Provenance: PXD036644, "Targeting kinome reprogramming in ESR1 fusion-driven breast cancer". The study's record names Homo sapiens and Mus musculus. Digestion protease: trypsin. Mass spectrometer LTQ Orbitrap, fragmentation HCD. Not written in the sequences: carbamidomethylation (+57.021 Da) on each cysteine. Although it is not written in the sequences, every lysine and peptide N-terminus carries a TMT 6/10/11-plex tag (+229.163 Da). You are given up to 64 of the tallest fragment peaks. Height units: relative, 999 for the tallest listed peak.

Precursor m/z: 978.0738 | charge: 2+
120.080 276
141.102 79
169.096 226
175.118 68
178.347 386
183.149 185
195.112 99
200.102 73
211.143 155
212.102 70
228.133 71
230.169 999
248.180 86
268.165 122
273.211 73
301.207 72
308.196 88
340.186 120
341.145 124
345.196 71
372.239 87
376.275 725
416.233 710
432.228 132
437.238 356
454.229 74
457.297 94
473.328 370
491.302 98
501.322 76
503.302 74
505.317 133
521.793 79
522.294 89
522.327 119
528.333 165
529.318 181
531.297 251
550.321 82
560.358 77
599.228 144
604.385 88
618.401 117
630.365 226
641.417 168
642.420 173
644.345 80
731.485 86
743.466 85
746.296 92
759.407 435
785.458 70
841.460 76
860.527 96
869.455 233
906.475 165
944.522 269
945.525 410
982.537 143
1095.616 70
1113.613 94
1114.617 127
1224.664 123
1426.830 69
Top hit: ADLPNELIELLEK
Match probability: 99%
Other possibilities: n/a
Modifications: only the fixed ones | Chemical formula: C83[13C]8H153N17[15N]2O27 | Error: -3.2 ppm | Backbone bonds with an ion: 10 of 12 | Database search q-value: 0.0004 | Precursor neutral mass: 1954.133 Da | Stretches of unproven order: P4-E6
Explained peaks:
y1 +K	376.275
y2 +E	505.317
y3 +L	618.401
y4 +L	731.485
y5 +E	860.527
y10	1426.830
b1 +A	301.207
b2 +D	416.233
b3 +L	529.318
b6 +PNE	869.455
b7 +L	982.537
b8 +I	1095.616
b9 +E	1224.664
a1	273.211
a3	501.322
a6	841.460
int PNE	341.145
int LPNE	454.229
whole tag	230.169